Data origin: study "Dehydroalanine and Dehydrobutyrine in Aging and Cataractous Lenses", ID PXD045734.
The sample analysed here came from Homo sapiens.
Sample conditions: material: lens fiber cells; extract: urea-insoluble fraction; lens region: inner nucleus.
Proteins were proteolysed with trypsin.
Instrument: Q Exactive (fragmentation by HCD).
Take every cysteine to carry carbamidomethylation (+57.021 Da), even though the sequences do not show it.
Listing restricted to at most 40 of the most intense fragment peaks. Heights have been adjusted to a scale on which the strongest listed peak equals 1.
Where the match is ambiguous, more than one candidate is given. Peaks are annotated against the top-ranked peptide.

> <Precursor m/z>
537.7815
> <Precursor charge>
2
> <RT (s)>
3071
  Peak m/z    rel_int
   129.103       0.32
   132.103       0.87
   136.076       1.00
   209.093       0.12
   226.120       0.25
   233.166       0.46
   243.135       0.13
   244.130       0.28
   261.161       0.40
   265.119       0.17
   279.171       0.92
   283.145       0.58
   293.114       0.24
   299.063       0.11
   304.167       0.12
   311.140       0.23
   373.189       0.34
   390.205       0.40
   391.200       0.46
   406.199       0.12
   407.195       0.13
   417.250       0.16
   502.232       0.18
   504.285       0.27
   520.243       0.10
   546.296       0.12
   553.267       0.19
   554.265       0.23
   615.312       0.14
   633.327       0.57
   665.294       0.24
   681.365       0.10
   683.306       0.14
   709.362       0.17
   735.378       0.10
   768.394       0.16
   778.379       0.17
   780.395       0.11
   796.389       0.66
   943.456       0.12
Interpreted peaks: 132.103 y1 +I, 279.171 y2 +F, 244.130 b2 +N(+0.98)K, 391.200 b3 +F, 504.285 b4 +L, 633.327 b5 +E, 796.389 b6 +Y, 943.456 b7 +F, 261.161 y2-H2O, 553.267 y4-H2O, 226.120 b2-H2O, 373.189 b3-H2O, 615.312 b5-H2O, 778.379 b6-H2O, 768.394 a6, 243.135 int LE, 265.119 int EY-CO, 283.145 int YF-CO, 293.114 int EY, 311.140 int YF, 390.205 int FLE, 406.199 int LEY, 136.076 immonium Y
Proposed peptide: N(+0.98)KFLEYFI (almost certain)
PTMs: deamidation on N1 | Calculated mass: 1073.5433 Da | Error: +4.7 ppm | Share of listed intensity explained: 75% | Bond coverage: 6 of 7 | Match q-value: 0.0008 | Protein's organism: Homo sapiens | Observed mass: 1073.548 Da